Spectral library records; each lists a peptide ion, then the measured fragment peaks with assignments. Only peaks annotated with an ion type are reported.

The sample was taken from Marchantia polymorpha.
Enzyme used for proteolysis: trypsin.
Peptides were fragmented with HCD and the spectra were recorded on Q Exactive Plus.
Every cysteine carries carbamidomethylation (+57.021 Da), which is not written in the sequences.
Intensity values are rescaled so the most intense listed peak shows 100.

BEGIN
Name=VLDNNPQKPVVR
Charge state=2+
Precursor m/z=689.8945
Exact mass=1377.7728
idx	m/z (Th)	Relative intensity	Ion
1	823.513	100	y7
2	470.308	70	y4
3	185.165	37	a2
4	583.815	37	y10++
5	681.382	31	precursor-NH3++
6	175.118	31	y1
7	526.304	29	y9++
8	1166.623	24	y10
9	640.362	23	y11++
10	556.269	18	b5
11	213.159	18	b2
12	1149.601	18	y10-NH3
13	412.260	15	y7++
14	937.550	15	y8
15	354.212	14	internal PQK
16	539.249	10	b5-NH3
17	598.403	9	y5
18	328.187	9	b3
19	1051.594	9	y9
20	442.227	8	b4
21	469.282	8	y8++
22	344.120	7	internal DNN
23	226.118	7	internal PQ
24	631.848	6	y11-NH3++
25	680.893	6	precursor-H2O++
26	726.457	6	y6
27	230.077	6	internal DN
28	274.187	6	y2
29	920.533	5	y8-NH3
30	806.493	5	y7-NH3
31	1034.571	4	y9-NH3
32	649.403	3	internal PQKPVV
33	517.794	3	y9-NH3++
34	1262.684	3	y11-NH3
35	229.093	3	internal NN
36	636.297	3	b6-NH3
37	343.160	3	internal LDN
END
Probability: 99%

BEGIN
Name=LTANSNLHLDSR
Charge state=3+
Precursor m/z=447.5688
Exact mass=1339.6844
idx	m/z (Th)	Relative intensity	Ion
1	262.151	100	y2
2	175.119	52	y1
3	110.071	51	imm(H)
4	187.143	45	a2
5	627.323	41	y5
6	215.139	31	b2
7	471.241	29	y8++
8	563.780	24	y10++
9	490.260	23	y4
10	197.128	23	b2-H2O
11	112.087	21	imm(R-NH3)
12	614.305	20	y11++
13	528.260	19	y9++
14	740.399	19	y6
15	377.177	19	y3
16	519.750	18	y9-NH3++
17	941.473	16	y8
18	555.270	16	y10-NH3++
19	723.370	16	y6-NH3
END
Probability: 99%

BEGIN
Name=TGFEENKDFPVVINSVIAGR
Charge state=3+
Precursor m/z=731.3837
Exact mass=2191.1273
idx	m/z (Th)	Relative intensity	Ion
1	716.402	100	y7
2	120.081	78	imm(F)
3	829.485	66	y8
4	602.360	47	y6
5	928.554	45	y9
6	416.260	40	y4
7	1068.461	40	b9
8	583.259	33	b10++
9	515.328	25	y5
10	197.128	21	internal PV
11	632.794	20	b11++
12	1264.579	19	b11
13	169.133	19	internal PV-CO
14	303.175	18	y3
15	1363.647	14	b12
16	699.378	13	y7-NH3
17	175.118	13	y1
18	185.164	13	internal VI-CO
19	296.196	12	internal PVV
20	921.391	12	b8
21	232.139	10	y2
22	288.132	9	b3-H2O
23	1027.630	9	y10
24	812.465	9	y8-NH3
25	534.733	9	b9++
26	228.134	9	internal IN
27	1124.684	8	y11
28	574.256	8	b10-H2O++
29	306.141	8	b3
30	682.326	8	b12++
31	213.159	7	internal VI
32	159.076	7	b2
33	562.840	6	y11++
34	1051.441	6	b9-NH3
35	903.386	6	b8-H2O
36	435.186	6	b4
END
Probability: 99%

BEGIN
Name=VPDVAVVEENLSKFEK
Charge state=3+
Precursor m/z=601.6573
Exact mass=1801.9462
idx	m/z (Th)	Relative intensity	Ion
1	568.632	100	y15+++
2	213.086	94	internal PD
3	312.155	78	b3
4	482.260	63	b5
5	383.190	57	internal PDVA
6	638.349	51	y5
7	696.871	49	y12++
8	1222.629	43	y10
9	1123.561	42	y9
10	286.139	41	internal DVA
11	102.055	40	imm(E)
12	581.328	40	b6
13	803.917	40	y14++
14	611.818	39	y10++
15	147.112	32	y1
16	852.444	30	y15++
17	746.405	30	y13++
18	994.518	29	y8
19	169.133	29	a2
20	865.475	27	y7
21	661.352	26	y11++
22	171.112	26	internal VA
23	129.102	25	y1-H2O
24	423.224	24	y3
25	197.128	21	b2
26	185.092	20	internal PD-CO
27	385.206	20	internal DVAV
28	215.102	19	internal DV
29	454.265	19	a5
30	751.432	18	y6
31	187.107	17	internal DV-CO
32	270.181	17	internal VAV
33	120.081	17	imm(F)
34	551.318	16	y4
35	562.282	15	y9++
36	130.086	14	y1-NH3
37	143.118	13	internal VA-CO
38	497.763	13	y8++
39	1321.693	12	y11
40	229.117	12	internal VE
41	284.160	10	a3
42	433.242	10	y7++
43	1392.741	10	y12
44	276.154	10	y2
45	171.149	9	internal VV-CO
46	977.484	9	y8-NH3
47	201.123	8	internal LS
48	553.336	8	a6
49	1106.537	7	y9-NH3
50	216.133	7	internal SK
51	258.144	7	y2-H2O
52	199.143	7	internal VV
53	680.396	7	b7
54	488.758	7	y8-H2O++
55	259.092	7	internal EE
56	411.225	7	b4
57	376.220	6	y6++
END
Probability: 99%

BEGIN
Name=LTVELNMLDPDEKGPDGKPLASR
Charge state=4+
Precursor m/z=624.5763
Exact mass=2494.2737
idx	m/z (Th)	Relative intensity	Ion
1	733.882	100	y14++
2	543.324	46	y5
3	791.396	39	y15++
4	215.139	36	b2
5	187.144	32	a2
6	847.937	30	y16++
7	228.134	26	internal LN
8	489.591	26	y14+++
9	201.123	26	internal TV
10	229.118	25	internal VE
11	197.128	21	b2-H2O
12	997.540	21	y10
13	102.055	21	imm(E)
14	173.128	19	internal TV-CO
15	272.165	17	y5++
16	970.477	15	y18++
17	783.391	15	y15-NH3++ isotope
18	913.457	14	y17++
19	296.196	14	b3-H2O
20	627.843	13	y12++
21	728.445	13	y7
22	685.357	11	y13++
23	563.322	11	y11++
24	782.886	11	y15-NH3++
25	359.174	10	internal LNM
26	104.053	10	imm(M)
27	175.119	9	y1
28	243.133	9	internal EL
29	183.112	9	internal TV-H2O
30	330.165	9	internal TVE
31	339.166	8	internal ELN-H2O
32	246.090	8	internal NM
33	940.519	8	y9
34	443.249	8	b4
35	724.877	7	y14-H2O++
36	213.087	7	internal DP
37	499.274	7	y10++
38	357.176	7	internal ELN
39	218.096	7	internal NM-CO
END
Probability: 99%